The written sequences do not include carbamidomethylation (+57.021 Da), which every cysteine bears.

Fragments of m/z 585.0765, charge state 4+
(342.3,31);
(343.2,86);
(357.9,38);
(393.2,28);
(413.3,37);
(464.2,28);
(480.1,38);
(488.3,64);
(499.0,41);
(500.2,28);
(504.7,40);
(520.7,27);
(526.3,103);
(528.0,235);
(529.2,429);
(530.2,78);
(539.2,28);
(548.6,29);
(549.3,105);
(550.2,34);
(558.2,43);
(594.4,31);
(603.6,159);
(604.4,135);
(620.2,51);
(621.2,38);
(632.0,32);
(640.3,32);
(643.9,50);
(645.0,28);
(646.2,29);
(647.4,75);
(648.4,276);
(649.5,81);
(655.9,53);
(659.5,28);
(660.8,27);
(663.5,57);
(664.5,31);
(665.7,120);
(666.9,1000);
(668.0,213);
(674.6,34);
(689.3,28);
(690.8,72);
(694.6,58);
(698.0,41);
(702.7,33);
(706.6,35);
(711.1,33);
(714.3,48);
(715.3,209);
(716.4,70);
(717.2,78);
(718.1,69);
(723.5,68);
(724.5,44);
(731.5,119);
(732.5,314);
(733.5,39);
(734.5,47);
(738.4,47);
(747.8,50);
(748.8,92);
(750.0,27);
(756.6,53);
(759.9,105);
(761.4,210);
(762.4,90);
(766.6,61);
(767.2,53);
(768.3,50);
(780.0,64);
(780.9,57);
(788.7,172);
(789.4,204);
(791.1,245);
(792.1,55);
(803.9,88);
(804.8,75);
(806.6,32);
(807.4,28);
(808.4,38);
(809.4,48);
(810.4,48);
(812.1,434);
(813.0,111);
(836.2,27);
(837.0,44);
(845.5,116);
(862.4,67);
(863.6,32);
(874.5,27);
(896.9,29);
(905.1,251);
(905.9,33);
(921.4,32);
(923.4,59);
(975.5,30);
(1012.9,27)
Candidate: K(+8.01)GEILVIIEK(+8.01)PEEQWWSAR(+10.01) - 0.99
Mods: a heavy SILAC label on K1, a heavy SILAC label on K10 and a heavy SILAC label on R19; Formula: C89[13C]18H167N19[15N]8O30; Matched intensity: 36%; Bonds covered: 7 of 18; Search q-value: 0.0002; Species: Homo sapiens; Observed mass: 2336.277 Da
Peak labels:
343.2,y3
526.3,y12+++
529.2,y4
530.2,y4 M+1
549.3,b5
550.2,b5 M+1
648.4,b6
649.5,b6 M+1
665.7,b16+++
715.3,y5
716.4,y5 M+1
732.5,y11++
761.4,b7
762.4,b7 M+1
788.7,y12++
812.1,b14++
845.5,y13++
874.5,b8
905.1,b15++

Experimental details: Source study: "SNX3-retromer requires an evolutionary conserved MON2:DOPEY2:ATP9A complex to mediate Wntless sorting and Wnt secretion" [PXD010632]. The sample analysed here came from Homo sapiens. Recorded for this sample: strain: RPE-1; material: cell lysate; extract: GFP nanotrap immunoprecipitation; silac channels: GFP (light), GFP-SNX3 (medium), GFP-SNX12 (heavy). The enzyme used for digestion was trypsin. Recorded with CID fragmentation (instrument: LTQ Orbitrap Velos). Fragments were measured at unit resolution, so match them within 0.5 m/z.